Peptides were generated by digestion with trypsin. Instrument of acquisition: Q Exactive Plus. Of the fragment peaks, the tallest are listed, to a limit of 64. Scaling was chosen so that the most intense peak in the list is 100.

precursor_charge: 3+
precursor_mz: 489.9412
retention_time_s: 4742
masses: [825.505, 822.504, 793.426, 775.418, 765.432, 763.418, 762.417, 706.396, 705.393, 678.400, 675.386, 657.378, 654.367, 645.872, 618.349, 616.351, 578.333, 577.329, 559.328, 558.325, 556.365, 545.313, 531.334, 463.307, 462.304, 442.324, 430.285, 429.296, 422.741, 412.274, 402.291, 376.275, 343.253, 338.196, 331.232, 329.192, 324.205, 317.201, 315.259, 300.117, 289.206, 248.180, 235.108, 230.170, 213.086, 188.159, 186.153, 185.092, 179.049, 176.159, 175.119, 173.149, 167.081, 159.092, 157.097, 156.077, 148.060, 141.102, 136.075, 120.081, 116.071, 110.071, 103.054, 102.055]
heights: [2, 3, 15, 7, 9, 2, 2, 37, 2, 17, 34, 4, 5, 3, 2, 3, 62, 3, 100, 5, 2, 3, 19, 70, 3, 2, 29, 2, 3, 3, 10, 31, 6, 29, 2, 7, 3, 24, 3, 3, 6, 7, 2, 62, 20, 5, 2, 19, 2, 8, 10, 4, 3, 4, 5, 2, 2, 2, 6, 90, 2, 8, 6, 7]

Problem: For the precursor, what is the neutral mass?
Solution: The neutral mass is 1466.802 Da, from (m/z − 1.00728) × 3.

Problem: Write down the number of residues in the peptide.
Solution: Length: 9 residues.

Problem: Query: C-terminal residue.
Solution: Lysine (K)

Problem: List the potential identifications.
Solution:
1. (+229.16)-SLEFSPDSK(+229.16), 99%

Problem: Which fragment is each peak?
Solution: 559.328 (b3), 120.081 (F immonium), 463.307 (y2), 578.333 (y3), 230.170 (tag ion), 706.396 (b4), 675.386 (y4), 376.275 (y1), 430.285 (b2), 338.196 (y4(2+)), 317.201 (b1), 213.086 (PD internal), 531.334 (a3), 185.092 (SP internal), 678.400 (a4), 793.426 (b5), 402.291 (a2), 765.432 (a5), 102.055 (E immonium), 329.192 (y4-18(2+)), 775.418 (b5-18), 289.206 (a1), 157.097 (SP-28 internal), 657.378 (y4-18), 167.081 (SP-18 internal), 300.117 (SPD internal), 412.274 (b2-18), 762.417 (y5), 235.108 (FS internal)

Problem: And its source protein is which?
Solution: Latherin (LATH, P82615), residues 94 to 102 (other genes whose proteins hold it: 2).

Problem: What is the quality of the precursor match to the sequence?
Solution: From the calculated m/z, 489.9414, an error of -0.3 ppm follows.

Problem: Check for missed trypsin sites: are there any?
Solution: Missed cleavages: none.

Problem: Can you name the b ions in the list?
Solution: b1, b2, b3, b4 and b5.